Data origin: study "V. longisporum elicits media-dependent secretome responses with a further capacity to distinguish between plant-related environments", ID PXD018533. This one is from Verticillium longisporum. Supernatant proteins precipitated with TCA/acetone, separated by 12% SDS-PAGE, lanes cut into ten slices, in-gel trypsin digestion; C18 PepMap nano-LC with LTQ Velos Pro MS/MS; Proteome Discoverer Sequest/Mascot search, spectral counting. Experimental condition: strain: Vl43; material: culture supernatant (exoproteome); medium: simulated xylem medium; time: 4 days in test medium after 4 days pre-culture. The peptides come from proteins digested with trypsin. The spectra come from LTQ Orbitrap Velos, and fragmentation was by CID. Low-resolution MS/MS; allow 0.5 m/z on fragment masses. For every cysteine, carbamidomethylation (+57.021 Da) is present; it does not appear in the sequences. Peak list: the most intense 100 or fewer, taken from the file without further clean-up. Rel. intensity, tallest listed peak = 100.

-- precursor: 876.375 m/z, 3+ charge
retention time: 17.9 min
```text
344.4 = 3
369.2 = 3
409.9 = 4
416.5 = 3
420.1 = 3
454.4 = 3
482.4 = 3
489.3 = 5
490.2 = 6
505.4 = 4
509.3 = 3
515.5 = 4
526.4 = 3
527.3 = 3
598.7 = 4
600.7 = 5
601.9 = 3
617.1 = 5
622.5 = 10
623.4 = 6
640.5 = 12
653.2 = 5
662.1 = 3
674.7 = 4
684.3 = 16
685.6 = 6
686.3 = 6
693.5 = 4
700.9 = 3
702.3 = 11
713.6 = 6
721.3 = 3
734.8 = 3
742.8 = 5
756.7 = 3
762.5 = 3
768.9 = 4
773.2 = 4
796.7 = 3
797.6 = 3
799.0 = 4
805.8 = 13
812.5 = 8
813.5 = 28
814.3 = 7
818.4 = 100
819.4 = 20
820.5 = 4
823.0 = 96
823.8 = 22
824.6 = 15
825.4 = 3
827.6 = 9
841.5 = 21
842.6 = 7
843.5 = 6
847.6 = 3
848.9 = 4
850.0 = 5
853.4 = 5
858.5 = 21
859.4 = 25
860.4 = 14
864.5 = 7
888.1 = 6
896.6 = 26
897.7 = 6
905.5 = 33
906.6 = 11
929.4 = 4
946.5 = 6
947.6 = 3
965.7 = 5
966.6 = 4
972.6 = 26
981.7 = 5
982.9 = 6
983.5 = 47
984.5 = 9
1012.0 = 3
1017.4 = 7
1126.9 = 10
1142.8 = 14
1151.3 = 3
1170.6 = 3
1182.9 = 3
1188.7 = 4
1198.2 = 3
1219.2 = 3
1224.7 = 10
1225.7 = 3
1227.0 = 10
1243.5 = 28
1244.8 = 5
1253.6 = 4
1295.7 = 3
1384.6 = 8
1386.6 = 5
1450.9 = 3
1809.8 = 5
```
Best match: NTKPNEPSDPGSCPEAQPACEGER (fairly confident, 90%)
Mods: only the fixed ones
Formula: C104H163N33O43S2
Calculated monoisotopic mass: 2626.1024 Da
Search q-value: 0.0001
Observed mass: 2626.103 Da
Residues the ladder does not order: N1-K3, P4-E6, P7-D9, P10-S12, P14-E15, A19-C20, E21-E23
Labelled peaks: 490.2 (y4), 509.3 (y9 2+), 622.5 (y11 2+), 702.3 (y12 2+), 721.3 (y6), 805.8 (b15 2+), 818.4 (y7), 819.4 (y7 iso1), 823.0 (y15 2+), 841.5 (b16 2+), 896.6 (b17-H2O 2+), 905.5 (b17 2+), 929.4 (y8-NH3), 946.5 (y8), 947.6 (y8 iso1), 972.6 (y18 2+), 983.5 (b9), 984.5 (b9 iso1), 1017.4 (y9), 1142.8 (y21 2+), 1224.7 (b12), 1225.7 (b12 iso1), 1227.0 (b23 2+), 1243.5 (y11), 1384.6 (b13), 1386.6 (y12-NH3), 1809.8 (b17)